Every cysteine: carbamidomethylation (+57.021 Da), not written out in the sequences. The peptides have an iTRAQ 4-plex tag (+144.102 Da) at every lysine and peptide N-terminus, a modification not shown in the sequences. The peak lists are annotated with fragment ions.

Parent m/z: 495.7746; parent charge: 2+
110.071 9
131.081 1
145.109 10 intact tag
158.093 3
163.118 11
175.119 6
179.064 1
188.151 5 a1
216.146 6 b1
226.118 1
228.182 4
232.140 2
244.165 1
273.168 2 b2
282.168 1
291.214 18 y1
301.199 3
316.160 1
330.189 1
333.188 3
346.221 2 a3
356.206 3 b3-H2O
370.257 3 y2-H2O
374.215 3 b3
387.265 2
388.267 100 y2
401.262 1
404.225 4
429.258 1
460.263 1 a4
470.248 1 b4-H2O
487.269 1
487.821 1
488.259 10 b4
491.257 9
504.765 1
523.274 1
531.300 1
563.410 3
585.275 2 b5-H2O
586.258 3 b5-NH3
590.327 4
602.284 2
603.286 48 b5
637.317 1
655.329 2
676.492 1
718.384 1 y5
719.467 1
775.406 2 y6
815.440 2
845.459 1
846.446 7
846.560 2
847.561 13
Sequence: AGTNDPK (near certain)
Calculated monoisotopic mass: 989.5385 Da | Precursor error: -3.9 ppm | Intensity explained: 66% | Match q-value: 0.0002 | Species: Mus musculus | Residues whose order the peaks leave open: none

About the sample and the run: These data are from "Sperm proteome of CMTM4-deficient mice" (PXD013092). The sample comes from Mus musculus. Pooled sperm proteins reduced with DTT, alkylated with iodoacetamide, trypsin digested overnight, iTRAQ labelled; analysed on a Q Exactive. Experimental condition: material: sperm; itraq mix: Cmtm4 knockout and wild type. Protease used: trypsin. The mass spectrometer was Q Exactive.